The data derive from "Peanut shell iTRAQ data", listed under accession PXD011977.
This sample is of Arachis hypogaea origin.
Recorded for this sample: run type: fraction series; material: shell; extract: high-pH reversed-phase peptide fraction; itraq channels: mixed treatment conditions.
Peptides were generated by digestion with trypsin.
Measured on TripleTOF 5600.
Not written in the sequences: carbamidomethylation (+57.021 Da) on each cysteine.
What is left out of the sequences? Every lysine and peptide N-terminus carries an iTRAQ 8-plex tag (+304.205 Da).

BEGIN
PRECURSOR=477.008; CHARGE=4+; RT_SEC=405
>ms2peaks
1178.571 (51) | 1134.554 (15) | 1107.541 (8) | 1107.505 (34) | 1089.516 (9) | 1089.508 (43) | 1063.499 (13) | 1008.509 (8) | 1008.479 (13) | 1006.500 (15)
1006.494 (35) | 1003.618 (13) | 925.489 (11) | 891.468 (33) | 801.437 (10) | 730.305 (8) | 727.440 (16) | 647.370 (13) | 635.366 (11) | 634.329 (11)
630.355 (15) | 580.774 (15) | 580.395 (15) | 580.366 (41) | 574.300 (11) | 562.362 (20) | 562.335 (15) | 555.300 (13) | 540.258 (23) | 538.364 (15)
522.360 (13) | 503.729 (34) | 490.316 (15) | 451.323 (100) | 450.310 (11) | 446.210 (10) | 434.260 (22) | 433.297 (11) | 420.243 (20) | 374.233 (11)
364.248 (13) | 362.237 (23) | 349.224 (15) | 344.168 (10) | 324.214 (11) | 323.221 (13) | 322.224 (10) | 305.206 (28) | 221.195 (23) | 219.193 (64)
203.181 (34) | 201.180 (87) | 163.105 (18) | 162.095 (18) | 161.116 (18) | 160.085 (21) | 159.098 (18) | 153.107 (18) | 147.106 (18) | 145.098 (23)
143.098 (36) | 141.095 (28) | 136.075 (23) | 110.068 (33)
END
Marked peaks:
451.323  y_1
580.366  y_2
727.440  y_3
434.260  b_1
891.468  b_5
1006.494  b_6
1107.541  b_7
1178.571  b_8
630.355  b_3-NH3
1089.508  b_7-H2O
580.774  b_8-H2O 2+
562.362  a_2
Candidates:
  ERGEDDTAFEK (very high)
Mods: only the fixed ones
Molecular formula: C67[13C]14H129N21[15N]2O29
Intensity explained: 29%
Bond coverage: 7 of 10
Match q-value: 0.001
Stretches of unproven order: R2-D5